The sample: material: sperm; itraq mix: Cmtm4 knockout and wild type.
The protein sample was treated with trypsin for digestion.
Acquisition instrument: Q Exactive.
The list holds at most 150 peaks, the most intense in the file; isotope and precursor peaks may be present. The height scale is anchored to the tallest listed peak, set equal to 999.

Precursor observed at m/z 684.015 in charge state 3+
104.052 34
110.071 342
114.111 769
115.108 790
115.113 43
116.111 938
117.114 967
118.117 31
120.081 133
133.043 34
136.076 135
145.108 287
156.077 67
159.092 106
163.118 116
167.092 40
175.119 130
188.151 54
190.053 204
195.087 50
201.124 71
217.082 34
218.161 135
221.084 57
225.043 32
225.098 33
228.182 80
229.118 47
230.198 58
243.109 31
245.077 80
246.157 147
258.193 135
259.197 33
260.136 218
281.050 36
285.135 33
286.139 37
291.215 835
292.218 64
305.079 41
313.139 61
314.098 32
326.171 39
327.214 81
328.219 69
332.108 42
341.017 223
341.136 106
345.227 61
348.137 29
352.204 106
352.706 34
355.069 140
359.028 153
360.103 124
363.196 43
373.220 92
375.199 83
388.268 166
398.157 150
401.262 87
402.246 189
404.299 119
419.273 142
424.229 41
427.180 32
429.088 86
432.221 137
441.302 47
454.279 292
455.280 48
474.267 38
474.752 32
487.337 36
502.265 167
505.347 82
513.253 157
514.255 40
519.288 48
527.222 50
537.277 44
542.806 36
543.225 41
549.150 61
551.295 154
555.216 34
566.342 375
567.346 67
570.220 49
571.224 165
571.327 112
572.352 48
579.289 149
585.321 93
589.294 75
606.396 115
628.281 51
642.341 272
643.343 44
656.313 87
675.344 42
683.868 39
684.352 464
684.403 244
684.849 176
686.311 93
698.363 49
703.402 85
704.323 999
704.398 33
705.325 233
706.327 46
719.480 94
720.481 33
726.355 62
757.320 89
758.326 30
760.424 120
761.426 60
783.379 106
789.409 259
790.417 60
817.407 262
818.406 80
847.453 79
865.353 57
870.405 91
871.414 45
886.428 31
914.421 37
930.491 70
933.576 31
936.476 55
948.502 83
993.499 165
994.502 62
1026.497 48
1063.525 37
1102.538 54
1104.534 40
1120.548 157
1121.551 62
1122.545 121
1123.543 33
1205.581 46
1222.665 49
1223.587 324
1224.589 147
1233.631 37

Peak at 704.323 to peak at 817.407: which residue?
Here the gap is 113.084, a match for leucine or isoleucine (L/I) with its residue mass of 113.084.

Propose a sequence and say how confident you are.
[+144.1021]-DLESDIIGDTSGHFQK[+144.1021] (0.99)

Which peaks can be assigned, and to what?
110.071 -> H immonium | 114.111 -> reporter | 115.108 -> reporter | 115.113 -> reporter | 116.111 -> reporter | 117.114 -> reporter | 118.117 -> reporter isotope | 120.081 -> F immonium | 145.108 -> tag ion | 260.136 -> b1 | 286.139 -> internal-IGD | 291.215 -> y1 | 292.218 -> y1 isotope | 314.098 -> internal-ESD-18 | 332.108 -> internal-ESD | 345.227 -> a2 | 352.204 -> y4^2+ | 352.706 -> y4^2+ isotope | 373.220 -> b2 | 401.262 -> y2-18 | 402.246 -> y2-17 | 419.273 -> y2 | 424.229 -> y6^2+ | 474.267 -> a3 | 474.752 -> y7^2+ | 502.265 -> b3 | 566.342 -> y3 | 567.346 -> y3 isotope | 589.294 -> b4 | 686.311 -> b5-18 | 703.402 -> y4 | 704.323 -> b5 | 705.325 -> b5 isotope | 706.327 -> b5 2nd isotope | 760.424 -> y5 | 761.426 -> y5 isotope | 789.409 -> a6 | 790.417 -> a6 isotope | 817.407 -> b6 | 818.406 -> b6 isotope | 847.453 -> y6 | 930.491 -> b7 | 948.502 -> y7 | 1063.525 -> y8 | 1102.538 -> b9 | 1120.548 -> y9 | 1121.551 -> y9 isotope | 1233.631 -> y10

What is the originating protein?
Annexin A6 (Anxa6, P14824), residues 141 to 156 (shared; other genes: 1).